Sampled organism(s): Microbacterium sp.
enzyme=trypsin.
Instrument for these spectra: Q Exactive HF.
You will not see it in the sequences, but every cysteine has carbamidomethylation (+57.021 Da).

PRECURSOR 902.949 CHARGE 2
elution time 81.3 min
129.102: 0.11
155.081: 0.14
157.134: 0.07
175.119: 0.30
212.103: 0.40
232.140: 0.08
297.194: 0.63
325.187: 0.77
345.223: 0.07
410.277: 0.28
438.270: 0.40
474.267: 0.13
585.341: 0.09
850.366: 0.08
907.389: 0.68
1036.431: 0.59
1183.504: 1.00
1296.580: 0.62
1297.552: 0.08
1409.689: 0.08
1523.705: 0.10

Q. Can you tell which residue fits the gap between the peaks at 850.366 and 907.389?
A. That is a gap of 57.023, so it matches glycine (G) (residue mass 57.021).

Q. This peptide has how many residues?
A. 17 amino acid residues.

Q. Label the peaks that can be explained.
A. 1183.504 is y10; 325.187 is int PGGL; 907.389 is y8; 1296.580 is y11; 1036.431 is y9; 212.103 is int PGG; 438.270 is int PGGLL; 175.119 is y1; 155.081 is int PG; 474.267 is y4; 1523.705 is y14; 585.341 is int PGGLLF; 232.140 is y2; 850.366 is y7; 345.223 is y3; 157.134 is a2

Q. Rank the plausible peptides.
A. LAPGGLLFEGTCDEIGR
Assignment confidence: high